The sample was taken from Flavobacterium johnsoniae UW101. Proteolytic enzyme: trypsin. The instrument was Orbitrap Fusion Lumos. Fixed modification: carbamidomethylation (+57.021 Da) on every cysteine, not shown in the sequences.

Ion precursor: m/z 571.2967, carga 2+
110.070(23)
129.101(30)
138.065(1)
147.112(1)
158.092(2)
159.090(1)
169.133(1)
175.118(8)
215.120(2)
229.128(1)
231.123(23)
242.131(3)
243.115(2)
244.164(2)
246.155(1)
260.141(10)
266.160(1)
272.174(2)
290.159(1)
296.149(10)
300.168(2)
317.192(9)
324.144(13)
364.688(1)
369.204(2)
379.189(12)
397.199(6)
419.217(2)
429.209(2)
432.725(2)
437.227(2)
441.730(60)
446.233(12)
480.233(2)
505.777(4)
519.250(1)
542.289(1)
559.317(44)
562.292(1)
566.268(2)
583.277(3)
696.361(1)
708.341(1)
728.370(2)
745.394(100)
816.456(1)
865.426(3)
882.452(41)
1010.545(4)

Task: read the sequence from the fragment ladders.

Since the precursor at m/z 571.2967 has charge 2+, its neutral mass is 1140.579 Da.

Here is the y series, read from the C-terminus and starting from water plus a proton (19.018):
y1 175.118: +156.100 = R
y2 246.155: +71.037 = A
y3 317.192: +71.037 = A
y4 446.233: +129.041 = E
y5 559.317: +113.084 = L/I
y6 745.394: +186.077 = W
y7 882.452: +137.058 = H
y8 1010.545: +128.093 = K
Remaining mass between the last y ion and MH+: 131.04 = M

Beginning at a proton (1.007), read the b ions from the N-terminus:
b2 260.141: +259.134 = a gap that could be K + M
b3 397.199: +137.058 = H
b4 583.277: +186.078 = W
b5 696.361: +113.084 = L/I

Peptide matched to the spectrum: MKHWIEAAR, computed mass 1140.586 Da. These steps cannot tell L from I.

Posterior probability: 0.99
Peak labels:
175.118  y1
246.155  y2
317.192  y3
446.233  y4
559.317  y5
745.394  y6
882.452  y7
441.730  y7^2
1010.545  y8
505.777  y8^2
260.141  b2
397.199  b3
583.277  b4
696.361  b5
158.092  y1-NH3
229.128  y2-NH3
300.168  y3-NH3
429.209  y4-NH3
542.289  y5-NH3
728.370  y6-NH3
364.688  y6-NH3^2
865.426  y7-NH3
432.725  y7-H2O^2
242.131  b2-H2O
243.115  b2-NH3
379.189  b3-H2O
369.204  a3
562.292  precursor-H2O^2
266.160  int KH
296.149  int HW-CO
324.144  int HW
437.227  int HWI
566.268  int HWIE
110.070  imm H
159.090  imm W